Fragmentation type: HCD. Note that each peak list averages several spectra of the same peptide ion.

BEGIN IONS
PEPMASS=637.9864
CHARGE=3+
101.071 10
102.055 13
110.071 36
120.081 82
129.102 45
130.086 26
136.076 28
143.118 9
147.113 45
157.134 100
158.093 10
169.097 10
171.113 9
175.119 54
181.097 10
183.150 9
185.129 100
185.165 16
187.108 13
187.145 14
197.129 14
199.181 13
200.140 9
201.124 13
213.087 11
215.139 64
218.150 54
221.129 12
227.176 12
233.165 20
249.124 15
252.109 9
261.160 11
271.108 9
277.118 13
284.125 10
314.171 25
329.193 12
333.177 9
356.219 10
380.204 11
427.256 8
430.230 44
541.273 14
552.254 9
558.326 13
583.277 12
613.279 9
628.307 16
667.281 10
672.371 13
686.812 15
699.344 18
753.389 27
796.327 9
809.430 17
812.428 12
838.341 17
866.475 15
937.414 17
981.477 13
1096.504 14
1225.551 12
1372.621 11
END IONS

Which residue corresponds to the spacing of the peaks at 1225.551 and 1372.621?
The two peaks differ by 147.070; this matches phenylalanine (F), residue mass 147.068.

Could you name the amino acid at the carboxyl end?
It is lysine (K).

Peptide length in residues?
A total of 17 residues.

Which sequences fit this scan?
IAIELFEDGDHNKPDAK
Reliability: 99%
Other possibilities: n/a

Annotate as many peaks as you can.
imm(E) 102.055, imm(H) 110.071, imm(F) 120.081, y1-18 129.102, y1-17 130.086, y1 147.113, a2 157.134, b2 185.129, y2-18 200.140, y2-17 201.124, internal PD 213.087, y2 218.150, internal LF-28 233.165, internal FE-28 249.124, internal HN 252.109, internal LF 261.160, internal FE 277.118, internal PDA 284.125, internal AIE 314.171, y3 333.177, internal IEL 356.219, internal HNK 380.204, b4 427.256, y4 430.230, y5 558.326, y11(2+) 613.279, y6 672.371, y12(2+) 686.812, y7 809.430, y9 981.477, y10 1096.504, y11 1225.551, y12 1372.621

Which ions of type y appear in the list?
y1, y2, y3, y4, y5, y6, y7, y9, y10, y11 and y12.

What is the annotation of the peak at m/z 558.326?
The peak at m/z 558.326 is assigned to y5, which represents the last 5 residues (KPDAK), charge 1+.

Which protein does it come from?
4-aminobutyrate aminotransferase GabT (gabT, P22256), residues 355 to 371.